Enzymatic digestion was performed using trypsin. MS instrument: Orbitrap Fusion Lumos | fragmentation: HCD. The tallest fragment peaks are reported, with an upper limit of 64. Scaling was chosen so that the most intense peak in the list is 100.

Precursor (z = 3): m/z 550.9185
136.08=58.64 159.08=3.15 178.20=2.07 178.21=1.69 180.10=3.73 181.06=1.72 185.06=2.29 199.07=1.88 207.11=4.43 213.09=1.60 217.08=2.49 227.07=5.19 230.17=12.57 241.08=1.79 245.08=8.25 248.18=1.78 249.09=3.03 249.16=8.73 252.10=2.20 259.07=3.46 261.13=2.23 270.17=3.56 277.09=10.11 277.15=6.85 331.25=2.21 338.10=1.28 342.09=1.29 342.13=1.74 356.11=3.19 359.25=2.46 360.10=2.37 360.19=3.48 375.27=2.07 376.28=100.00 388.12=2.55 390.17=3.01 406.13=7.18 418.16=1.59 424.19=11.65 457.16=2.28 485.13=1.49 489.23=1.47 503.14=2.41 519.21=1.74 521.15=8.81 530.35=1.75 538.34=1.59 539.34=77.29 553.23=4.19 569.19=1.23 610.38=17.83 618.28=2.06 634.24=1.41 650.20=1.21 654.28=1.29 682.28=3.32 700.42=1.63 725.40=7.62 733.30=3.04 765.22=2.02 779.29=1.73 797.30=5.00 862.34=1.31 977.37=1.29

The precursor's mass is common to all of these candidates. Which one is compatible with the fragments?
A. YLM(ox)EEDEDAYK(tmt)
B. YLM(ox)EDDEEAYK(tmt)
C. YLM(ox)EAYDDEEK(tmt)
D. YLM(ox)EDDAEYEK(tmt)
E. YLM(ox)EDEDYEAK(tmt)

Candidate A.

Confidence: 0.99
Peaks accounted for: 136.08 -> Y immonium | 217.08 -> int(ED-CO) | 227.07 -> int(ED-H2O) | 230.17 -> intact tag | 245.08 -> int(ED) | 249.09 -> int(M(ox)E-CO) | 249.16 -> a2 | 259.07 -> int(M(ox)E-H2O) | 261.13 -> int(LM(ox)) | 270.17 -> y2 2+ | 277.09 -> int(M(ox)E) | 277.15 -> b2 | 342.09 -> int(DED-H2O) | 359.25 -> y1-NH3 | 360.10 -> int(DED) | 360.19 -> b3-CH4SO | 376.28 -> y1 | 388.12 -> int(M(ox)EE-H2O) | 390.17 -> int(LM(ox)E) | 406.13 -> int(M(ox)EE) | 424.19 -> b3 | 489.23 -> b4-CH4SO | 519.21 -> int(LM(ox)EE) | 521.15 -> int(M(ox)EED) | 539.34 -> y2 | 553.23 -> b4 | 610.38 -> y3 | 618.28 -> b5-CH4SO | 654.28 -> a5 | 682.28 -> b5 | 725.40 -> y4 | 733.30 -> b6-CH4SO | 779.29 -> b6-H2O | 797.30 -> b6 | 862.34 -> b7-CH4SO | 977.37 -> b8-CH4SO